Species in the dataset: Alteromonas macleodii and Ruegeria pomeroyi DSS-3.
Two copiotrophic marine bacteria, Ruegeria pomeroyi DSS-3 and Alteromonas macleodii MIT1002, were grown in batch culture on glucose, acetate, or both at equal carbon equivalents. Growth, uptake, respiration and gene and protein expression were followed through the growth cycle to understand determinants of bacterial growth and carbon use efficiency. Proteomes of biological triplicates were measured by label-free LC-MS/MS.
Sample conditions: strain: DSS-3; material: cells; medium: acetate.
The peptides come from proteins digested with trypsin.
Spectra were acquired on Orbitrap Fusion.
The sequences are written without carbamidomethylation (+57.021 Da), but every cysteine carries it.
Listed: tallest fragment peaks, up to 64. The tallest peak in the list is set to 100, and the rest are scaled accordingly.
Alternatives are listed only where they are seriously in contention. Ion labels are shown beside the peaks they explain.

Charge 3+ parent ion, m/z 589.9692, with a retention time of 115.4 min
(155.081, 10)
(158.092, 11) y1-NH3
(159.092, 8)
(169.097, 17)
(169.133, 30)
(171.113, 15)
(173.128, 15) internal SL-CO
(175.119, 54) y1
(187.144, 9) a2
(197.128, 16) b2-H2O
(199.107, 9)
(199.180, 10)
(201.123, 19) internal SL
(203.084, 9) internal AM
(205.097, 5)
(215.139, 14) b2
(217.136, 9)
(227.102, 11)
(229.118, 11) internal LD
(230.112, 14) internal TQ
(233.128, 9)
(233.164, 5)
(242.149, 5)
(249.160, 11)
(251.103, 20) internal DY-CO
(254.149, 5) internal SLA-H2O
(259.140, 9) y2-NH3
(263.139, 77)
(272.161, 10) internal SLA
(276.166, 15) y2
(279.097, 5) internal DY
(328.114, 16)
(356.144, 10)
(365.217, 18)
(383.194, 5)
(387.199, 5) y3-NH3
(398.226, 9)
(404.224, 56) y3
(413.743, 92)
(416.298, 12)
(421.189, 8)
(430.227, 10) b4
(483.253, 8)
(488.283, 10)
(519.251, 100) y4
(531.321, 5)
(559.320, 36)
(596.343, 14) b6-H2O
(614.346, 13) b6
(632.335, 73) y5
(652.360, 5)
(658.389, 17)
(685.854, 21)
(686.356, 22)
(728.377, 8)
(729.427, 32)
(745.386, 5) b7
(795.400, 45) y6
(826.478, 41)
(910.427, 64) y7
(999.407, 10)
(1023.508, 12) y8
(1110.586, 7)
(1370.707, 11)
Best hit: LTQSLAMLDYLDQTR [99%]
PTMs: none
Formula: C76H126N20O26S
Theoretical neutral mass: 1766.8873 Da
Mass error: -0.9 ppm
Backbone bonds with an ion: 11 of 14
Source protein: Maleylacetoacetate isomerase (hmgC, Q5LVM1)
Position in protein: 65-79
Observed mass: 1766.886 Da
Residues whose order the peaks leave open: L1-T2, Q3-S4, L5-A6
Likely co-fragmented peptide: FGPEEWLKPYTVDHVAELAR (4+, m/z 590.05): 205.097: b2, 488.283: y4, 559.320: y5, 658.389: y6, 1110.586: y10, 1370.707: y12